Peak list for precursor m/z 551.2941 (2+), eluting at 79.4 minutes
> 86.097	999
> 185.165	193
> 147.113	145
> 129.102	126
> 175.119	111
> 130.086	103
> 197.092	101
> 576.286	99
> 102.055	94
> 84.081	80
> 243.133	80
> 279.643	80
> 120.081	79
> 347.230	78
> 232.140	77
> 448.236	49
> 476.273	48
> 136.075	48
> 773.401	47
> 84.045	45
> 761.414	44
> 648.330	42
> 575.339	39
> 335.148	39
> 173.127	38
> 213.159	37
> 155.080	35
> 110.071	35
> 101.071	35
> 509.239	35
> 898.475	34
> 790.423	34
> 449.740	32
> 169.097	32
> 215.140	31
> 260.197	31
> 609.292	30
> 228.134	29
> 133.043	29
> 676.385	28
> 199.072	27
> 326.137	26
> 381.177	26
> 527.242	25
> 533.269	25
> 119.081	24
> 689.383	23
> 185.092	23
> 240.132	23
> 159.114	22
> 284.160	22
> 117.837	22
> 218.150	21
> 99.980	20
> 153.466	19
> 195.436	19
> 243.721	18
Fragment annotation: imm. L/I (86.10) | y1 (147.11) | y1-H2O (129.10) | y1-NH3 (130.09) | imm. E (102.06) | imm. K-NH3 (84.08) | y3 (347.23) | y4 (476.27) | y7-NH3 (773.40) | a1 (84.05) | y5 (575.34) | imm. Q (101.07) | b5-H2O (509.24) | y7 (790.42) | y2 (260.20) | b6-NH3 (609.29) | int IN (228.13) | y6 (676.39) | b2 (199.07) | b5 (527.24) | a3 (284.16)
Suggested sequence: [Gln->pyro-Glu]-QSINTVESLK
Est. probability: 99%
Modified residues: cyclisation to pyroglutamate on the N-terminus
Chemical formula: C47H80N12O18
Backbone bonds with an ion: 8 of 9
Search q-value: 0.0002
Neutral mass: 1100.574 Da

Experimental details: Biological source: Felis catus. The sample: material: brain tissue; health: healthy. Peptides were produced with trypsin as the protease. Acquired on Q Exactive HF with HCD.